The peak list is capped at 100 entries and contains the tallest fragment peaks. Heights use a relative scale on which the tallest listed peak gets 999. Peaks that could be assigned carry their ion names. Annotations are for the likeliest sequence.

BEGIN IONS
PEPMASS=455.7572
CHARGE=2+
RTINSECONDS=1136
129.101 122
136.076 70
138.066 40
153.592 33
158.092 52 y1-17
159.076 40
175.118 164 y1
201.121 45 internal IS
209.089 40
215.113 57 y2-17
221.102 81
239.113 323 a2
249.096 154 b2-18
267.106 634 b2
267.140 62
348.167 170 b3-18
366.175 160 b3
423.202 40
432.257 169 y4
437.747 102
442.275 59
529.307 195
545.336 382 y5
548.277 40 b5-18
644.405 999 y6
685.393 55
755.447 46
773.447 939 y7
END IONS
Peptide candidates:
1) HEVISIGR, probability 99%
Modifications: none
Calculated mass: 909.5032 Da
Error: -3.7 ppm
Intensity explained: 81%
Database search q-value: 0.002
Measured neutral mass: 909.500 Da
Residues whose order the peaks leave open: S5-G7

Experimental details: Proteolytic enzyme: trypsin. The instrument in this experiment was Orbitrap Exploris 480; ions were fragmented by HCD.